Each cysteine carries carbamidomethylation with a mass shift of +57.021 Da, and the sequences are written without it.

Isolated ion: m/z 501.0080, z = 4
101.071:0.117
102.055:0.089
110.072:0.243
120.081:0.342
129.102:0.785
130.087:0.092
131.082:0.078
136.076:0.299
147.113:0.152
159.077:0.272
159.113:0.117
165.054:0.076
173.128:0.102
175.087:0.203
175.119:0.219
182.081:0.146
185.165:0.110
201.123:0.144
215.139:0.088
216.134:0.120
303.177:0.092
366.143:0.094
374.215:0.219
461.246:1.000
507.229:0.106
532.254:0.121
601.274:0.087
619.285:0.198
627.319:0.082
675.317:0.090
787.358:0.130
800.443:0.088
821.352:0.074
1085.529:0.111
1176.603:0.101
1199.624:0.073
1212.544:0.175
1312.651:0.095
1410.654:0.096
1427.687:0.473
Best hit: SKNDENIRQINDLSAQR
Estimated confidence: very low, 30%
Not ruled out: SKNDENLRQLNDLSAQR (very low, 30%); SKNDENLRQINDLSAQR (very low, 30%)
The I/L forms fit the peaks equally well.
Precursor neutral mass: 2000.003 Da
Explained peaks, taking the likeliest candidate:
101.071:0.117 imm(Q)
102.055:0.089 imm(E)
110.072:0.243 none
120.081:0.342 none
129.102:0.785 none
130.087:0.092 none
131.082:0.078 none
136.076:0.299 none
147.113:0.152 none
159.077:0.272 none
159.113:0.117 none
165.054:0.076 none
173.128:0.102 none
175.087:0.203 none
175.119:0.219 y_1
182.081:0.146 none
185.165:0.110 none
201.123:0.144 none
215.139:0.088 none
216.134:0.120 b_2
303.177:0.092 y_2
366.143:0.094 none
374.215:0.219 y_3
461.246:1.000 y_4
507.229:0.106 none
532.254:0.121 none
601.274:0.087 none
619.285:0.198 none
627.319:0.082 none
675.317:0.090 none
787.358:0.130 none
800.443:0.088 none
821.352:0.074 none
1085.529:0.111 b_9
1176.603:0.101 none
1199.624:0.073 none
1212.544:0.175 none
1312.651:0.095 b_11
1410.654:0.096 b_12-NH3
1427.687:0.473 b_12

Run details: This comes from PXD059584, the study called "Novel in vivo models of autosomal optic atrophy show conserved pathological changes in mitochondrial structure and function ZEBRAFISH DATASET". Origin (species): Danio rerio. Proteins were digested with trypsin. Spectra from Q Exactive. These are deconvoluted peaks, so an ion of higher charge, the precursor included, can appear at its 1+ m/z.